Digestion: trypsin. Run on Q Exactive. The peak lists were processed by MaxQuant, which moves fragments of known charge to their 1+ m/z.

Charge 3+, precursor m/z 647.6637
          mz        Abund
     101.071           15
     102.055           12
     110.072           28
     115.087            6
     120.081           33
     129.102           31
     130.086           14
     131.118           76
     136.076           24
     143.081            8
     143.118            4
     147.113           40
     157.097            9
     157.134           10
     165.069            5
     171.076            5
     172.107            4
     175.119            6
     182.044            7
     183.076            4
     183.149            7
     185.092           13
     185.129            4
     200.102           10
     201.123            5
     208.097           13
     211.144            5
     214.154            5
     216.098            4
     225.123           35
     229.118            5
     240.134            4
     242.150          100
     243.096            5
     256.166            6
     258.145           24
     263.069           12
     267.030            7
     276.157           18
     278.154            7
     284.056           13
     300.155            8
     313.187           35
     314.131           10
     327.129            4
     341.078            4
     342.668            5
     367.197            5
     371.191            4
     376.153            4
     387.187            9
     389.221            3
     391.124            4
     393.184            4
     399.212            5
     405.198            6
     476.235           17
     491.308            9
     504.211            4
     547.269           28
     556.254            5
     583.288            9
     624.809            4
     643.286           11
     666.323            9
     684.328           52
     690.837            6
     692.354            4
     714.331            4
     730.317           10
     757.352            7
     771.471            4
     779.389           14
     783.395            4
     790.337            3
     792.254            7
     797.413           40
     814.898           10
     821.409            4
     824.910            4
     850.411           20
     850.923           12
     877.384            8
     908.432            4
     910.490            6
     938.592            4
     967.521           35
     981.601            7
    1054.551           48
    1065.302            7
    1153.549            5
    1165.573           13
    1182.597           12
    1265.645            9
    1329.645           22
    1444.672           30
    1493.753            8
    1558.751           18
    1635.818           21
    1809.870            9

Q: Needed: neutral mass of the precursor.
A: 1939.969 Da, which is the difference m/z − 1.00728 multiplied by 3.

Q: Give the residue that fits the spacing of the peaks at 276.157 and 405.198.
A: gap=129.041; residue=glutamate (E); residue mass=129.043

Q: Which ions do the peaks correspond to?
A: 101.071 is imm. Q | 102.055 is imm. E | 110.072 is imm. H | 115.087 is internal-AA-CO | 129.102 is y1-H2O | 130.086 is y1-NH3 | 143.081 is internal-AA | 147.113 is y1 | 157.134 is internal-AL-CO | 172.107 is internal-QA-CO | 185.129 is internal-AL | 200.102 is internal-QA | 201.123 is internal-LD-CO | 214.154 is a2 | 216.098 is internal-QS | 225.123 is b2-NH3 | 229.118 is internal-LD | 242.150 is b2 | 256.166 is internal-AAL | 258.145 is y2-H2O | 263.069 is internal-DM[Oxidation] | 276.157 is y2 | 300.155 is internal-ALD | 313.187 is b3 | 342.668 is y6++ | 367.197 is b4-NH3 | 371.191 is internal-AALD | 376.153 is internal-LDM[Oxidation] | 387.187 is y3-H2O | 391.124 is internal-DM[Oxidation]Q | 399.212 is y7++ | 405.198 is y3 | 476.235 is y4 | 504.211 is internal-LDM[Oxidation]Q | 547.269 is y5 | 583.288 is y11-NH3++ | 666.323 is y6-H2O | 684.328 is y6 | 714.331 is y13-NH3++ | 779.389 is y14++ | 797.413 is y7 | 814.898 is y15++ | 824.910 is b16-NH3++ | 850.411 is y16++ | 910.490 is y8 | 967.521 is y9 | 1054.551 is y10 | 1165.573 is y11-NH3 | 1182.597 is y11 | 1265.645 is y12-CH4SO | 1329.645 is y12 | 1444.672 is y13 | 1493.753 is y14-CH4SO | 1809.870 is y17-H2O

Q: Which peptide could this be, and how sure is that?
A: LQAALDM[Oxidation]QSGIIHAAEEK - confident

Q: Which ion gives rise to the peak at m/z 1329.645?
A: m/z 1329.645: y12, the last 12 residues (MQSGIIHAAEEK), charge 1+.

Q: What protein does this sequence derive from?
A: 26S proteasome non-ATPase regulatory subunit 11A (psmd11a, F6P3G4), residues 205 to 222 (shared; other genes: 1).

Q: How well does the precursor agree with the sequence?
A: The theoretical m/z is 647.6631, which gives an error of +1.0 ppm.

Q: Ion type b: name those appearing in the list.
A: b2 and b3.